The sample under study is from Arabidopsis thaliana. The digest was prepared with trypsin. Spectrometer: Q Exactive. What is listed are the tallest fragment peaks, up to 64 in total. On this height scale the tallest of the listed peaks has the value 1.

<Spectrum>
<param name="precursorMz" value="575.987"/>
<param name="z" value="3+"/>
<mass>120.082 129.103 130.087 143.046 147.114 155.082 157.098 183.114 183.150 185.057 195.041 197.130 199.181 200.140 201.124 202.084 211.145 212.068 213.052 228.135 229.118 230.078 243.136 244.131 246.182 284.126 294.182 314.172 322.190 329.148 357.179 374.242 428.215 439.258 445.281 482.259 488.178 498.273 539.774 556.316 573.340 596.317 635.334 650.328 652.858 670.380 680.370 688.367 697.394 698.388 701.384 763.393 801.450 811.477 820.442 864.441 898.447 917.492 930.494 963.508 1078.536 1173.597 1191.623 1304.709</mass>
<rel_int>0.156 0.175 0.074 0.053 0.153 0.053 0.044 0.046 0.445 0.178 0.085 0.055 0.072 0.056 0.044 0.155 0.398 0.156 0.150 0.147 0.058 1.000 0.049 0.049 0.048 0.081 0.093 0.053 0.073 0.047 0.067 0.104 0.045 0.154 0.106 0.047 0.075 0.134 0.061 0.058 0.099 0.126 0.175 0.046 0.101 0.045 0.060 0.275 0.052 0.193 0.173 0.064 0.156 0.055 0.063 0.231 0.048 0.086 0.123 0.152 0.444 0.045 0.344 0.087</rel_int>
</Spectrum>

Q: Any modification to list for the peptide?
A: No, none.

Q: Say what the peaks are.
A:
y(7)	688.367
y(1)-H2O	129.103
y(8)	801.450
y(1)	147.114
b(2)	228.135
y(9)	930.494
y(5)	445.281
y(4)	374.242
y(6)	573.340
y(1)-NH3	130.087
b(7)-NH3	680.370
y(6)-NH3	556.316
a(2)	200.140
b(7)	697.394
y(2)	246.182

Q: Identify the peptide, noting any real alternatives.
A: LNLEAVGVELDQAGAVK, probability 99%

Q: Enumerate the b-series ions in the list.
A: b2 and b7.

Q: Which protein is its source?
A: Glutathione reductase, cytosolic (At3g24170, P48641), residues 305 to 321; number of other genes with the same peptide: 1.